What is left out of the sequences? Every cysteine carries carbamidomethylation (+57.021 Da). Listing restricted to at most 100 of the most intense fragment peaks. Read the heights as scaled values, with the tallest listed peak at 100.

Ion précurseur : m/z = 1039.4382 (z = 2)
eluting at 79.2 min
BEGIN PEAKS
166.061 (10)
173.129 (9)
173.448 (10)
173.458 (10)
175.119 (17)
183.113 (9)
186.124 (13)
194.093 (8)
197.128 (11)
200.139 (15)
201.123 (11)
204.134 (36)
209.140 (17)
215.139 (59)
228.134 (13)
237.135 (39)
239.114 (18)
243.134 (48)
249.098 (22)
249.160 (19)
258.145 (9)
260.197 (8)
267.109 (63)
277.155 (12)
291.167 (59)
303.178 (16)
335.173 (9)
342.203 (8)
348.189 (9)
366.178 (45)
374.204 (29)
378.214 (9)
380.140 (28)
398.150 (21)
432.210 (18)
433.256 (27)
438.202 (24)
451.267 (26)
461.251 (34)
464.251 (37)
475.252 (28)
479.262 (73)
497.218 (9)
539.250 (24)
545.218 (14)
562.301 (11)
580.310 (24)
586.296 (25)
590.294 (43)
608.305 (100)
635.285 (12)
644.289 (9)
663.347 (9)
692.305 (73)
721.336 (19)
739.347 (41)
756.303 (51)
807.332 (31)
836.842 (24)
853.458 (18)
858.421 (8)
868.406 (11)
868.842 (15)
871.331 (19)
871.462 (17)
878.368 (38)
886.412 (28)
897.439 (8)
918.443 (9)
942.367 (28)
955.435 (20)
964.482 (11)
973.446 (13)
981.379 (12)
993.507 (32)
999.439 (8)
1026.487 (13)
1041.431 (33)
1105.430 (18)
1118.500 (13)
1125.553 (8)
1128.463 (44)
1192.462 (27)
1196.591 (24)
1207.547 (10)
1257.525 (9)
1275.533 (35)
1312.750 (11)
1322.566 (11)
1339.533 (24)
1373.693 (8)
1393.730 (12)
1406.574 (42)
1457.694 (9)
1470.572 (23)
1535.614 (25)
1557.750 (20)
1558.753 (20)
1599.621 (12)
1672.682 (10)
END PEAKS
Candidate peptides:
- EIVHEMFSYADGCTM[Oxidation]SGK, near certain, 99%
Mods: oxidation on M15
Molecular formula: C87H132N22O31S3
Calculated mass: 2076.8591 Da
Share of listed intensity explained: 66%
Cleavages seen: 14 of 17
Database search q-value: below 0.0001
Organism: Fusobacterium nucleatum
Order not fixed by the main ion series: E1-I2, G12-C13, G17-K18
Assignments: y2-H2O at 186.124, y2 at 204.134, a2 at 215.139, b2 at 243.134, y3 at 291.167, b3 at 342.203, internal VHE at 366.178, y4-CH4SO at 374.204, internal HEM-H2O at 380.140, internal HEM at 398.150, y4 at 438.202, a4 at 451.267, b4-H2O at 461.251, y5-CH4SO at 475.252, b4 at 479.262, internal VHEM at 497.218, y5 at 539.250, internal HEMF at 545.218, a5 at 580.310, b5-H2O at 590.294, b5 at 608.305, y6-CH4SO at 635.285, y7-CH4SO at 692.305, b6-H2O at 721.336, b6 at 739.347, y7 at 756.303, y8-CH4SO at 807.332, y15-CH4SO 2+ at 836.842, a7 at 858.421, b7-H2O at 868.406, y15 2+ at 868.842, y8 at 871.331, y9-CH4SO at 878.368, b7 at 886.412, y9 at 942.367, b8-H2O at 955.435, b8 at 973.446, y10-CH4SO at 1041.431, y10 at 1105.430, b9-H2O at 1118.500, y11-CH4SO at 1128.463, y11 at 1192.462, b10 at 1207.547, y12-CH4SO at 1275.533, b11 at 1322.566, y12 at 1339.533, y13-CH4SO at 1406.574, y13 at 1470.572, y14-CH4SO at 1535.614, y14 at 1599.621, y15-CH4SO at 1672.682

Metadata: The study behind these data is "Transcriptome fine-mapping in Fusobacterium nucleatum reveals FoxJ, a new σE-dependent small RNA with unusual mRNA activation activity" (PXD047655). The sample originates from Fusobacterium nucleatum subsp. nucleatum ATCC 23726. Recorded for this sample: strain: ATCC 23726; material: cells; genome: NZ_CP028109.1. Protein digestion was performed with trypsin. Instrument and fragmentation method: Orbitrap Fusion, HCD.